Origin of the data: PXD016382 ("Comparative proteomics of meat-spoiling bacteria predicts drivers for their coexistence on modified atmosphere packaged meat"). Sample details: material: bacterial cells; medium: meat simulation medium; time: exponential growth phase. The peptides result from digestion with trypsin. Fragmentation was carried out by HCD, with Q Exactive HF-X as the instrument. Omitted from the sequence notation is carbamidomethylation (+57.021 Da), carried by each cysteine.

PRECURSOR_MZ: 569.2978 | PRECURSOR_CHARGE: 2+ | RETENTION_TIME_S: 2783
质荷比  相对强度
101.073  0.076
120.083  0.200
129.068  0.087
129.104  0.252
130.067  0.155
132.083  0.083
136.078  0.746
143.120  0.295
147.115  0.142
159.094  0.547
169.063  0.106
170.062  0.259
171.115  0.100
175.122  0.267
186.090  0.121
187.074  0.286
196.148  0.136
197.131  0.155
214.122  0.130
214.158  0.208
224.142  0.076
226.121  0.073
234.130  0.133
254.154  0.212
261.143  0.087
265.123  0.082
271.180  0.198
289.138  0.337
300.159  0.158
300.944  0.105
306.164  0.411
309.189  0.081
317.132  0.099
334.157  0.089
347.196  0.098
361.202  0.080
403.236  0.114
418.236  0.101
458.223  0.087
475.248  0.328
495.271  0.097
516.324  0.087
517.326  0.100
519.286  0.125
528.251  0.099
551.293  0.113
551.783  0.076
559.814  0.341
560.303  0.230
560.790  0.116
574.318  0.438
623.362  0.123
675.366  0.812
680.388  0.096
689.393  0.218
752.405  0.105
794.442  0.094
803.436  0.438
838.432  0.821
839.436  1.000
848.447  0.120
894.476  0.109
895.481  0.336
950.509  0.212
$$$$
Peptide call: EGIYTVNWR
Est. probability: 99%
Chemical formula: C52H76N14O15
Precursor mass error: +17.2 ppm
Matched intensity: 34%
Bonds covered: 7 of 8
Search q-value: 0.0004
Labelled peaks: y1+ +R 175.122 | y2+ +W 361.202 | y3+ +N 475.248 | y4+ +V 574.318 | y5+ +T 675.366 | y6+ +Y 838.432 | b2+ +EG 187.074 | b3+ +I 300.159 | y3-NH3+ 458.223 | b2-H2O+ 169.063 | imm Y 136.078 | imm W 159.094
Probable co-eluting peptide: GAGISETFTVR, 2+, precursor 569.31. Ions: b2+ 129.068 | b3+ 186.090 | y5+ 623.362 | y6+ 752.405 | y7+ 839.436